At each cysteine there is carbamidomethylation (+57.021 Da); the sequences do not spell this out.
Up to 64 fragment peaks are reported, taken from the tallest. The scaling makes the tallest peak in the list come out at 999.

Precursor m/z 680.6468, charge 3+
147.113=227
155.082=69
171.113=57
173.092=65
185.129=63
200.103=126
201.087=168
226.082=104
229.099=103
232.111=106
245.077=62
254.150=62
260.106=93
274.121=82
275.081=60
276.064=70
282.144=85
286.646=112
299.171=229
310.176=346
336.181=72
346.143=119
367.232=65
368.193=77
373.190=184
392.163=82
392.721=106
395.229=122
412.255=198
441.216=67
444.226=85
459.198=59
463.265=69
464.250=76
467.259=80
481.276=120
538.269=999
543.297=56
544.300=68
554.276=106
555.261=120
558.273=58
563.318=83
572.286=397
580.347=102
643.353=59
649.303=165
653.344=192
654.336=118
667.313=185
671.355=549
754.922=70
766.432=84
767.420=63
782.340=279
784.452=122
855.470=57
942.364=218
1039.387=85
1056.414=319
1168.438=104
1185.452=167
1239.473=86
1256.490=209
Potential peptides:
- QAVLCVLAENCDEPMYK (0.99)
Modified residues: only the fixed ones; Molecular formula: C86H138N22O29S3; Calculated monoisotopic mass: 2038.9162 Da; Error: +1.2 ppm; Backbone bonds with an ion: 15 of 16; Protein match: 40S ribosomal protein S12 (PSYICH_LOCUS11156, A0A9P0D6X1); Protein positions: 55-71; Organism: Psylliodes chrysocephalus; Measured neutral mass: 2038.919 Da
Interpreted peaks:
y1: 147.113
internal AV: 171.113
internal AE-28: 173.092
internal LA: 185.129
b2: 200.103
internal AE: 201.087
internal PM: 229.099
internal CV-28: 232.111
internal DE: 245.077
internal CV: 260.106
internal LC: 274.121
internal NC: 275.081
internal CD: 276.064
b3-17: 282.144
b3: 299.171
y2: 310.176
internal VLC: 373.190
internal PMY: 392.163
b4-17: 395.229
b4: 412.255
y3: 441.216
internal AVLC: 444.226
y4: 538.269
b5-18: 554.276
b5-17: 555.261
b5: 572.286
y5-18: 649.303
b6-18: 653.344
y5: 667.313
b6: 671.355
b7-18: 766.432
y6: 782.340
b8: 855.470
y7: 942.364
y8-17: 1039.387
y8: 1056.414
y9-17: 1168.438
y9: 1185.452
y10-17: 1239.473
y10: 1256.490

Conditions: Source organism: Psylliodes chrysocephalus. Sample details: material: whole body, adult females (pool of 4). Proteins were subjected to digestion with trypsin. Instrument and fragmentation method: Q Exactive, HCD.